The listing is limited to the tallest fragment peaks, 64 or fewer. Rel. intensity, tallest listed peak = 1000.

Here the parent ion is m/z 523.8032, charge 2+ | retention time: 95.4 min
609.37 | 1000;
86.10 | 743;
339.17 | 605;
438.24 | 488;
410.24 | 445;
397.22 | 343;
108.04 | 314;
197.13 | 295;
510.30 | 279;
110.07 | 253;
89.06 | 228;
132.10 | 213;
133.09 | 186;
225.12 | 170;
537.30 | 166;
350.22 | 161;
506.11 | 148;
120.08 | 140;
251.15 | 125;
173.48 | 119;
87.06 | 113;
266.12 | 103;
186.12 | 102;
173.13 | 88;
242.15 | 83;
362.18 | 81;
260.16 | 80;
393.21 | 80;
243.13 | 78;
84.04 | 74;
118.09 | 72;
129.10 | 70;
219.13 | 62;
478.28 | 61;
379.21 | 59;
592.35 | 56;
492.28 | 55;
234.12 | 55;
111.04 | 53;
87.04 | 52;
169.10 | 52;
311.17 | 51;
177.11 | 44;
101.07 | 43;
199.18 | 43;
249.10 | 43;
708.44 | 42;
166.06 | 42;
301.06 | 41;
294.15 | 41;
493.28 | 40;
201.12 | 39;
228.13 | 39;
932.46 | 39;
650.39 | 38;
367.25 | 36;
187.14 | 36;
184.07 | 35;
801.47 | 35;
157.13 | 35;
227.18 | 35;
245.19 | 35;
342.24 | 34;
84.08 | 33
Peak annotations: {"a1": 84.04, "immonium L/I": 86.10, "immonium N": 87.06, "immonium Q": 101.07, "immonium H": 110.07, "y1": 132.10, "a2": 197.13, "b2": 225.12, "internal LN": 228.13, "y2-18": 242.15, "y2-17": 243.13, "internal IH": 251.15, "y2": 260.16, "internal HQ": 266.12, "a3": 311.17, "b3": 339.17, "internal VIH": 350.22, "y3-18": 379.21, "y3": 397.22, "a4": 410.24, "b4": 438.24, "internal VIHQ": 478.28, "y4-17": 493.28, "y4": 510.30, "b5": 537.30, "y5-17": 592.35, "y5": 609.37, "b6": 650.39, "y6": 708.44}
ID: (-17.03)-QLNVVIHQL
Confidence: 0.99
Not ruled out: none found
Mods: cyclisation to pyroglutamate on the N-terminus | Monoisotopic mass: 1045.5920 Da | Error: -0.2 ppm | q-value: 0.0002 | Species: Homo sapiens

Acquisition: The sample was prepared from Homo sapiens. The sample: run type: fraction series; strain: SK-N-MC expressing HLA-A*02:01; material: cells; health: Ewing sarcoma; treatment: interferon gamma; dose: 100 IU/mL; time: 24 h; extract: HLA class I peptides (bb7.2 immunoprecipitation); fraction: 2. Sample preparation did not include digestion with a protease. The mass spectrometer used was Orbitrap Fusion, with HCD as the fragmentation method.